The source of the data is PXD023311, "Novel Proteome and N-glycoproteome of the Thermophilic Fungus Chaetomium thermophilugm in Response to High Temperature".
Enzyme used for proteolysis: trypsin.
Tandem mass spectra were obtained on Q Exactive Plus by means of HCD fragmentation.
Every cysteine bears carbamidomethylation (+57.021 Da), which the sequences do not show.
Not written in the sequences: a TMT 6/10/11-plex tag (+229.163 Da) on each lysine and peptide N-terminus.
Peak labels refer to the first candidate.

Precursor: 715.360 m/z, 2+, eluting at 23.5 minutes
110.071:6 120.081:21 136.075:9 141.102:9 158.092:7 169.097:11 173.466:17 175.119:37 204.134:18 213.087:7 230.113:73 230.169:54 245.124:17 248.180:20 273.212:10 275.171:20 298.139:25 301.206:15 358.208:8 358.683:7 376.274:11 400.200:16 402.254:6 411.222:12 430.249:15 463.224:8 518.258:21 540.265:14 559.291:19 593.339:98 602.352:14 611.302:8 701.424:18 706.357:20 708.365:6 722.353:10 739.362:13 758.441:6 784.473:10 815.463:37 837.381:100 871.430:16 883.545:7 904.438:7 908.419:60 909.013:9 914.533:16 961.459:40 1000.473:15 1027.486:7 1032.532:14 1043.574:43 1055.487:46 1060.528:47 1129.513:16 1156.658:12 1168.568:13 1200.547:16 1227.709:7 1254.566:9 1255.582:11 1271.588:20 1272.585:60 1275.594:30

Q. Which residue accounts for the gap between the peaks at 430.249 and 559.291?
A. The observed gap, 129.042, agrees with the residue mass of glutamate (E), 129.043.

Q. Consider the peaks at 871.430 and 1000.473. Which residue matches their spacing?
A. The distance between the peaks is 129.043, which fits the residue mass of glutamate (E), 129.043.

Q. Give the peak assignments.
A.
* 120.08 = immonium F
* 136.08 = immonium Y
* 158.09 = y1-NH3
* 175.12 = y1
* 230.17 = cleaved tag
* 245.12 = y2-NH3
* 273.21 = a1
* 301.21 = b1
* 358.21 = y3-NH3
* 402.25 = a2
* 430.25 = b2
* 559.29 = b3
* 593.34 = y5
* 706.36 = parent-H2O++
* 708.37 = y6
* 722.35 = b4
* 837.38 = b5
* 871.43 = y7
* 908.42 = b6
* 1000.47 = y8
* 1027.49 = a7
* 1055.49 = b7
* 1129.51 = y9
* 1168.57 = b8

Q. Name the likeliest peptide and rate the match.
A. AEEYDAFLSR
Confidence: 99%
Also possible: none

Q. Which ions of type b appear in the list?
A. b1, b2, b3, b4, b5, b6, b7 and b8.